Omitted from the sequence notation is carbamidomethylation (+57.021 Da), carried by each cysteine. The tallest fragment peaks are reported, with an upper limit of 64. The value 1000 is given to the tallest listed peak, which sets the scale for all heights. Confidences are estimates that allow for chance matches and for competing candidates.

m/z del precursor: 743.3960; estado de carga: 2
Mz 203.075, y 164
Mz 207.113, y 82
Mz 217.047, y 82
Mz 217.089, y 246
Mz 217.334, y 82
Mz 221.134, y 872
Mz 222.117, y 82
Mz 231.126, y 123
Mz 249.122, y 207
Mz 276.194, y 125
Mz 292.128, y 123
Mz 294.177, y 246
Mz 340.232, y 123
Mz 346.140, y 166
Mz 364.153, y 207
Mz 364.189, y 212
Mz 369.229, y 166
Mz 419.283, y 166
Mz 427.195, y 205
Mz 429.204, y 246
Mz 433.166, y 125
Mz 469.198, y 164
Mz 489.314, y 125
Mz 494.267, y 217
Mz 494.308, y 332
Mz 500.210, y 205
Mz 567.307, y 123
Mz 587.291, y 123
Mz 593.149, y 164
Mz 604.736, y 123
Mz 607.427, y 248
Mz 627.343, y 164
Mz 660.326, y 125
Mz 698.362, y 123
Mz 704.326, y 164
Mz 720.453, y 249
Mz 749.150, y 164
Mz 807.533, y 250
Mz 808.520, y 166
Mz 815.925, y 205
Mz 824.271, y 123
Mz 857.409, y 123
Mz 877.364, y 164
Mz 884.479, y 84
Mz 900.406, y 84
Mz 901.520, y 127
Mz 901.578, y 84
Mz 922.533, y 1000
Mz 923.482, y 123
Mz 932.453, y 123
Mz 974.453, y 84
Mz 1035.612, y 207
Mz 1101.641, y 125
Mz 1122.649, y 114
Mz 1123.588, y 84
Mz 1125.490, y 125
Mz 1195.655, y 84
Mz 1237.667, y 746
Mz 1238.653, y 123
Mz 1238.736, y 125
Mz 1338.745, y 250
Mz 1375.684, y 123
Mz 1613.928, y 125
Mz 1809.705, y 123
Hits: {"FTDSLDSLISLFK": 0.99}
PTMs: none; Elemental formula: C69H108N14O22; Theoretical neutral mass: 1484.7763 Da; Mass error: +0.8 ppm; Share of listed intensity explained: 43%; Backbone bonds with an ion: 9 of 12; Precursor neutral mass: 1484.777 Da; Order not fixed by the main ion series: S10-L11, F12-K13
Labelled peaks: y2+ 294.177; y4+ 494.308; y6+ 720.453; y7+ 807.533; y8+ 922.533; y9+ 1035.612; y10+ 1122.649; y11+ 1237.667; y12+ 1338.745; b2+ 249.122; b3+ 364.153; b3-H2O+ 346.140; b4-H2O+ 433.166; b9-H2O+ 974.453; a2+ 221.134; y11+ iso1 1238.653

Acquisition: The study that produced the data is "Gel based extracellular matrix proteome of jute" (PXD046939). Taxonomy: Corchorus olitorius. The sample: strain: O-4; material: seedling. Digestion protease: trypsin. Acquisition was done on TripleTOF 6600.